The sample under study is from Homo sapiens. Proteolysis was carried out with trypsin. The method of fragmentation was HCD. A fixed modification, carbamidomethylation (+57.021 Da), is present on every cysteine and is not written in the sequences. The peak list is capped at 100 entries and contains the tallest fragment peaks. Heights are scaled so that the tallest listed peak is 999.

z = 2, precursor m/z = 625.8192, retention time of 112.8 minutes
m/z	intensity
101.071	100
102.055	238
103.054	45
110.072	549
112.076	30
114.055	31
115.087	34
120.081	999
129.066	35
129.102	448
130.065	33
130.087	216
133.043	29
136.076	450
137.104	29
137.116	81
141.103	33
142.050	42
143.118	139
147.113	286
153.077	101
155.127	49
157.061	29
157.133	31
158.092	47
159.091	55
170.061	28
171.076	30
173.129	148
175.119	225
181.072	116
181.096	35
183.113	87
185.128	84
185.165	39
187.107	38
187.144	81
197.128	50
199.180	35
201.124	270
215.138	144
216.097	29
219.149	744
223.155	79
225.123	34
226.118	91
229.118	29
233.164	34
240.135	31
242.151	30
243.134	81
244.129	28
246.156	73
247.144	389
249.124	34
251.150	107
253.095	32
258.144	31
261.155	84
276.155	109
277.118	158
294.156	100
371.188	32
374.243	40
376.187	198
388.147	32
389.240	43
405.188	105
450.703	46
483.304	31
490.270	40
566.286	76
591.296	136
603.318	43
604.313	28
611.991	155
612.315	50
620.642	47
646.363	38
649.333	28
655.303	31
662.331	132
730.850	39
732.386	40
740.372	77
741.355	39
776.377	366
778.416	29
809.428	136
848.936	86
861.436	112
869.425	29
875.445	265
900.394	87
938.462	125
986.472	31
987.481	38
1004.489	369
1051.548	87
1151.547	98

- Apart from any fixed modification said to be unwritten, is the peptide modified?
  Yes, modified as follows: deamidation on N8.

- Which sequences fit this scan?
  - VFEVNASN[+0.9840]LEK (99%)

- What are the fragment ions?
  - imm(E), 102.055
- imm(F), 120.081
- y1-H2O, 129.102
- y1-NH3, 130.087
- y1, 147.113
- a2, 219.149
- b2, 247.144
- y2-H2O, 258.144
- y2, 276.155
- b3, 376.187
- int. NASN[+0.9840], 388.147
- y3, 389.240
- y5, 591.296
- y6, 662.331
- y7, 776.377
- y8, 875.445
- y9-H2O, 986.472
- y9-H2O iso1, 987.481
- y9, 1004.489
- y10, 1151.547

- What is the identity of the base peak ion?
  It is imm(F) at m/z 120.081: the immonium ion of phenylalanine.

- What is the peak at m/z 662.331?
  m/z 662.331 is due to y6, that is, the last 6 residues (ASNLEK), charge 1+.

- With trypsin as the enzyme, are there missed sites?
  None present.